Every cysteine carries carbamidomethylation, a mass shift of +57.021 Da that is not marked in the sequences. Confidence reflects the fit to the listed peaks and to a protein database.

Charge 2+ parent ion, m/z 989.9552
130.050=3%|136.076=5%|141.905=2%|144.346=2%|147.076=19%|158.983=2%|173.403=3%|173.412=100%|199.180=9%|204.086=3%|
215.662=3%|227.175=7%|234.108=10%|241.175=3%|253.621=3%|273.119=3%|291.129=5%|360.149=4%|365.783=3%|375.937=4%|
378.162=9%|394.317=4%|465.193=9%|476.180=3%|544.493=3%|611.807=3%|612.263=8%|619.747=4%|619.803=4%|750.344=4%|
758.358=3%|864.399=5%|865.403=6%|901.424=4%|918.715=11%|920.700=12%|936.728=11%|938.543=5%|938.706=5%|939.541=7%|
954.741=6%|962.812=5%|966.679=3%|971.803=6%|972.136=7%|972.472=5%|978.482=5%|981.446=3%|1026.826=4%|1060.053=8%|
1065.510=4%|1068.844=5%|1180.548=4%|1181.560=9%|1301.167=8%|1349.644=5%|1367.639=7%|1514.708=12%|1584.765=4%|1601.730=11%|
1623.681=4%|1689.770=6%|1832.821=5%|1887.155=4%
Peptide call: LLEGEDAHLSSSQFSSGSQ
Match confidence: 0.99
Precursor error: +2.2 ppm
Intensity explained: 33%
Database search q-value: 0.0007
Taxon: Homo sapiens
Peak annotations: y1 at 147.076, b14 at 1514.708, b15 at 1601.730, y2 at 234.108, y5 at 465.193, y4 at 378.162, a2 at 199.180, y6 at 612.263, b13 at 1367.639, b2 at 227.175, b8 at 865.403, b9 at 978.482, y3 at 291.129, b18 at 1832.821, b17-H2O²⁺ at 864.399, y4-H2O at 360.149, b10 at 1065.510, y16 at 1623.681, p-NH3²⁺ at 981.446, y3-H2O at 273.119, y1-NH3 at 130.050

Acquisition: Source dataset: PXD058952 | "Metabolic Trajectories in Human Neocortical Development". Species sampled: Homo sapiens. The protease here was trypsin. Run on Orbitrap Fusion, fragmented with HCD.